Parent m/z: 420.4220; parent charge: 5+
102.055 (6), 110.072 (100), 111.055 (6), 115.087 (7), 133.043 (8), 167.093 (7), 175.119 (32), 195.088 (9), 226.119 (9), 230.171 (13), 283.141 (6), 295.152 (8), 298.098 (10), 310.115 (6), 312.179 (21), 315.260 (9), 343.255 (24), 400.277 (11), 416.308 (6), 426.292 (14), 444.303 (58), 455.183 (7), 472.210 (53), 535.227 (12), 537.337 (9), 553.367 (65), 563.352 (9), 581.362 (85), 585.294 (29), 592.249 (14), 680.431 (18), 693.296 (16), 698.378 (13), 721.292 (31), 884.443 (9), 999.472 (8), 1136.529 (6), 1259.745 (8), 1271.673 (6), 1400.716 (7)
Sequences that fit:
  [+229.1629]-LTHVPQGHDGELLC[+57.0215]HR (confidence 0.99)
Modified residues: a TMT 6/10/11-plex tag on the N-terminus and carbamidomethylation on C14 | Molecular formula: C87[13C]4H145N28[15N]O26S | Theoretical neutral mass: 2097.0741 Da | Mass error: -0.2 ppm | Matched intensity: 89% | Bond coverage: 13 of 15 | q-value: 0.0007
Annotated peaks:
102.055 6 imm E
110.072 100 imm H
111.055 6 unassigned
115.087 7 unassigned
133.043 8 imm C(cam)
167.093 7 internal-GH-CO
175.119 32 y1
195.088 9 internal-GH
226.119 9 internal-PQ
230.171 13 whole tag
283.141 6 internal-PQG
295.152 8 y2-NH3
298.098 10 internal-C[+57.0215]H
310.115 6 internal-GHD
312.179 21 y2
315.260 9 a1
343.255 24 b1
400.277 11 unassigned
416.308 6 a2
426.292 14 b2-H2O
444.303 58 b2
455.183 7 y3-NH3
472.210 53 y3
535.227 12 internal-PQGHD
537.337 9 unassigned
553.367 65 a3
563.352 9 b3-H2O
581.362 85 b3
585.294 29 y4
592.249 14 internal-PQGHDG
680.431 18 b4
693.296 16 unassigned
698.378 13 y5
721.292 31 unassigned
884.443 9 y7
999.472 8 y8
1136.529 6 y9
1259.745 8 unassigned
1271.673 6 b10
1400.716 7 b11

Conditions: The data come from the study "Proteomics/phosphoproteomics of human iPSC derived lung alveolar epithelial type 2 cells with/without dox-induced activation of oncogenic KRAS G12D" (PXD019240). The sample derives from Homo sapiens. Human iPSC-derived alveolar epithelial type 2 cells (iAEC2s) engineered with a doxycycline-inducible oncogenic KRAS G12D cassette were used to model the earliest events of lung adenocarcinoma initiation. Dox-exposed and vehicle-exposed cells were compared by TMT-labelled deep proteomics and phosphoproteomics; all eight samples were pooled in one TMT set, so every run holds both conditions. Sample conditions: strain: iPSC line with NKX2-1 GFP and SFTPC tdTomato reporters; material: iPSC-derived alveolar epithelial type 2 cells; genotype: doxycycline-inducible KRAS G12D in AAVS1; extract: whole proteome; tmt mix: doxycycline vs vehicle. Peptides were generated by digestion with trypsin. Which instrument? Q Exactive HF-X. These are deconvoluted peaks, so an ion of higher charge, the precursor included, can appear at its 1+ m/z.